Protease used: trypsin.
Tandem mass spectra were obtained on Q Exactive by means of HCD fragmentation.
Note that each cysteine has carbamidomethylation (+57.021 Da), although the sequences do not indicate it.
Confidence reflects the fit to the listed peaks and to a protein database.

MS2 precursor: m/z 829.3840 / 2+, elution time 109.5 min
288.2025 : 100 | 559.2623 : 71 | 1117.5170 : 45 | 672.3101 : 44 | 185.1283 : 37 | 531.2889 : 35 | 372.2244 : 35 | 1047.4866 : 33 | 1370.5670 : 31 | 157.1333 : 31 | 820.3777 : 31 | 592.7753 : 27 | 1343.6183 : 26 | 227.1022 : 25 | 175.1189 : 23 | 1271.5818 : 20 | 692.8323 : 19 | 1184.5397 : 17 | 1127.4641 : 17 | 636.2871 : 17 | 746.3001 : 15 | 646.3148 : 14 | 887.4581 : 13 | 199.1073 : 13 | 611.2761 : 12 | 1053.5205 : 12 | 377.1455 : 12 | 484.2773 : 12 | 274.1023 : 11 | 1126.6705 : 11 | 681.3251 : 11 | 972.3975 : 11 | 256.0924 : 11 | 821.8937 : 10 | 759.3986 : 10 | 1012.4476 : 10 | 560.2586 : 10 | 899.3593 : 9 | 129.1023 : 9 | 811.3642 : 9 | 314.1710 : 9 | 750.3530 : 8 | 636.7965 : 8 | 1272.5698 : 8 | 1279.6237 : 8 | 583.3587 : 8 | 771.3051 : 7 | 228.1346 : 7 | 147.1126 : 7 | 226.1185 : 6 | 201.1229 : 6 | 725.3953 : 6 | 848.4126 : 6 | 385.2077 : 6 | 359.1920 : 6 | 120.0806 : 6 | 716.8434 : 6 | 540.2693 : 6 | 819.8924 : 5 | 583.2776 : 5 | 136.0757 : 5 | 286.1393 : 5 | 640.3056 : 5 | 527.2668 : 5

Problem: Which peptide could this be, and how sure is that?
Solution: GTDLSHCQLDGADLR (almost certain)

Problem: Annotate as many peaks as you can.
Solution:
| m/z | ion |
|---|---|
| 175.1189 | y1 |
| 201.1229 | internal LS |
| 256.0924 | b3-H2O |
| 274.1023 | b3 |
| 286.1393 | internal LDG |
| 288.2025 | y2 |
| 377.1455 | b7-H2O^2+ |
| 531.2889 | y5 |
| 583.2776 | a6 |
| 592.7753 | y10^2+ |
| 611.2761 | b6 |
| 636.2871 | y11^2+ |
| 646.3148 | y6 |
| 692.8323 | y12^2+ |
| 750.3530 | y13^2+ |
| 759.3986 | y7 |
| 771.3051 | b7 |
| 820.3777 | precursor-H2O^2+ |
| 887.4581 | y8 |
| 899.3593 | b8 |
| 1012.4476 | b9 |
| 1047.4866 | y9 |
| 1127.4641 | b10 |
| 1184.5397 | y10 |
| 1271.5818 | y11 |
| 1370.5670 | b13 |
Likely co-fragmented peptide: ALEPEPGDM[Oxidation]LTDPQK (2+, m/z 828.89): y1 147.1126, b2 185.1283, b3 314.1710, y3 372.2244, y7 848.4126, y10 1117.5170, y12 1343.6183